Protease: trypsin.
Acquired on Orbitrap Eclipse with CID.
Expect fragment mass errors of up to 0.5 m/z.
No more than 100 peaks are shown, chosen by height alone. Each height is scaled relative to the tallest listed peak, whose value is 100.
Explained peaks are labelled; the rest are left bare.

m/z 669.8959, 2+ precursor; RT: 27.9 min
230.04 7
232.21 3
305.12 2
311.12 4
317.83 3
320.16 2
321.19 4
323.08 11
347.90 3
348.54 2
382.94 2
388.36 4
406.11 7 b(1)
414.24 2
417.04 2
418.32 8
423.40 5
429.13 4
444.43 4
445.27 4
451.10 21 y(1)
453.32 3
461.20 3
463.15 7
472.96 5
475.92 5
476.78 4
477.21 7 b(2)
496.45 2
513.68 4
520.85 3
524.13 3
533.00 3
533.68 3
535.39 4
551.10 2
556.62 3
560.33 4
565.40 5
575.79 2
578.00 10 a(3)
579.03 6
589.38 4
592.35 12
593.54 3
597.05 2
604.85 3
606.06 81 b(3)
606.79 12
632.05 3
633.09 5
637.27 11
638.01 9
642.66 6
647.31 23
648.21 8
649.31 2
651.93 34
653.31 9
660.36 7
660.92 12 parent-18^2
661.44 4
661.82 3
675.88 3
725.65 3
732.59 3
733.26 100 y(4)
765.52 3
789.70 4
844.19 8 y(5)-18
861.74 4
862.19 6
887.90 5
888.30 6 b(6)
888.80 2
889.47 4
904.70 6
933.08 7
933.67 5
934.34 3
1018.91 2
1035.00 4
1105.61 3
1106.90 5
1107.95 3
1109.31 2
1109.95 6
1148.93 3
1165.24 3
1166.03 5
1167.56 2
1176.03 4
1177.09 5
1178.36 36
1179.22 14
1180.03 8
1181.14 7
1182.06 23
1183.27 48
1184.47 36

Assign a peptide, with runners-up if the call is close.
{"(tmtpro)-TAEPGQK(tmtpro)": "strong"}

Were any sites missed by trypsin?
No, none.

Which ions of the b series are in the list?
b1, b2, b3 and b6.

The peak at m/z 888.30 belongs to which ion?
m/z 888.30 = b(6); the first 6 residues (TAEPGQ), charge 1+.